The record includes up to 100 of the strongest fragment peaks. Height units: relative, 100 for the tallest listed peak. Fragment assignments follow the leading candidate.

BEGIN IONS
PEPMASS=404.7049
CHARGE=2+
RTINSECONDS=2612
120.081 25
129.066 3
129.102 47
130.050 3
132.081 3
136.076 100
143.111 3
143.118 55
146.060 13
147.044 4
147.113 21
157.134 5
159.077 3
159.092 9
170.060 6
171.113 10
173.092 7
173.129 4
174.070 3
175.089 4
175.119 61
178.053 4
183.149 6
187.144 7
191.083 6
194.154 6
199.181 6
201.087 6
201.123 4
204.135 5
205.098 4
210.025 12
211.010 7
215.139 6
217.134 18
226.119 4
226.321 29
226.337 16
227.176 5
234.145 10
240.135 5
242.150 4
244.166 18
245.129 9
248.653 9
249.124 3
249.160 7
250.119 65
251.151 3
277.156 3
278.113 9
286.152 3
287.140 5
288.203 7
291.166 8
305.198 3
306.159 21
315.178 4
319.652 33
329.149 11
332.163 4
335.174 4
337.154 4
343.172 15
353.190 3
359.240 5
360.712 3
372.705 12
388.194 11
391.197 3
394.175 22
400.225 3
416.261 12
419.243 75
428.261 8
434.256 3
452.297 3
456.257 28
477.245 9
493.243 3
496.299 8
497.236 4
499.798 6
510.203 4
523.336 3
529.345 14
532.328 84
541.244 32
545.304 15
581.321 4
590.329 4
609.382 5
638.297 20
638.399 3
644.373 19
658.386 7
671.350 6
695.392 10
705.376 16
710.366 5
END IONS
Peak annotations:
129.10 → y1-H2O
147.11 → y1
159.09 → imm(W)
191.08 → a2
234.15 → y2
291.17 → y3
332.16 → b3
372.71 → prec-CH4SO^2
477.25 → y4
590.33 → y5
Best match: M(ox)AIWGSK - 90%
Chemical formula: C36H57N9O10S | Mass error: +0.4 ppm | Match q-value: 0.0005 | Observed mass: 807.395 Da | Order not fixed by the main ion series: M1-A2

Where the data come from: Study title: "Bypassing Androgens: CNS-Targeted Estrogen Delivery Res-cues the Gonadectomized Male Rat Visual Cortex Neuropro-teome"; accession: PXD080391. Species sampled: Rattus norvegicus. Peptides were generated by digestion with trypsin. What were the spectra measured on? Orbitrap Exploris 480.